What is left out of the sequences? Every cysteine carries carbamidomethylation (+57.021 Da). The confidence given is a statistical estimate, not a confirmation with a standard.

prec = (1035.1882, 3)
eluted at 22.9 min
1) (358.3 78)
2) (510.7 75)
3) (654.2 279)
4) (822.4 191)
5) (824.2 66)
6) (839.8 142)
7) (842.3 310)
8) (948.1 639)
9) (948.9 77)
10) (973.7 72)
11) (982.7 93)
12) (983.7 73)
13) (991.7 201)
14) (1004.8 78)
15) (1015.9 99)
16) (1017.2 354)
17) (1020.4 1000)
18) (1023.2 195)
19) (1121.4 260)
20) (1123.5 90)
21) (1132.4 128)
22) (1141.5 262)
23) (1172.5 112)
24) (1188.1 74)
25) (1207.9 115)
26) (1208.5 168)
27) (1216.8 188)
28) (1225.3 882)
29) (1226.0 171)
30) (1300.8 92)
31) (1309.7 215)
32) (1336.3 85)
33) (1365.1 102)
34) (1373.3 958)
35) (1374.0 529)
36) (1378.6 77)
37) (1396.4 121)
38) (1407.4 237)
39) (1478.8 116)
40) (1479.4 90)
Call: EANREELPADATVQTAAQSTPTPAPAQPNK
Probability correct: 0.90
Next best: none
Modified residues: none; Elemental formula: C130H211N39O49; Cleavages seen: 13 of 29; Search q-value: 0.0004; Observed mass: 3102.543 Da; Order taken from the database: E1-E6, P8-V13, Q14-A16, P21-T22, P23-A24, P25-A26, P28-N29
Peak annotations:
* 358.3 = y(3)
* 510.7 = y(10)^2
* 654.2 = y(6)
* 822.4 = y(8)
* 824.2 = b(7)-18
* 839.8 = b(16)-18^2
* 842.3 = b(7)
* 948.1 = b(18)^2
* 991.7 = b(19)^2
* 1020.4 = y(10)
* 1121.4 = y(11)
* 1132.4 = b(22)-18^2
* 1141.5 = b(22)^2
* 1188.1 = y(24)^2
* 1208.5 = y(12)
* 1216.8 = b(24)-18^2
* 1225.3 = b(24)^2
* 1309.7 = b(26)^2
* 1336.3 = y(13)
* 1365.1 = b(27)-17^2 or b(27)-18^2
* 1373.3 = b(27)^2
* 1378.6 = b(13)-18
* 1396.4 = b(13)
* 1407.4 = y(14)
* 1478.8 = y(15) or y(29)-18^2
* 1479.4 = b(29)^2

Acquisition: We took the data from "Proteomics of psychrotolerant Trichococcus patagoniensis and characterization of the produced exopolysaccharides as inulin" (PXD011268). The sample derives from Trichococcus patagoniensis. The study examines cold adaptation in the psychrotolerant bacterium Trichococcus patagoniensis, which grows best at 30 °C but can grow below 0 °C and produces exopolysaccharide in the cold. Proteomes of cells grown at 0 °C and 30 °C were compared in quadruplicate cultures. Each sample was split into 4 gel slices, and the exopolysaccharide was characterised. Sample details: strain: DSM 18806T; material: cells; treatment: growth at 30 °C; extract: French press lysate, in-gel tryptic digest; fraction: gel slice c. Protein cleavage by trypsin. Acquisition details: instrument LTQ Orbitrap, fragmentation CID. MS2 resolution: low (0.5 m/z tolerance).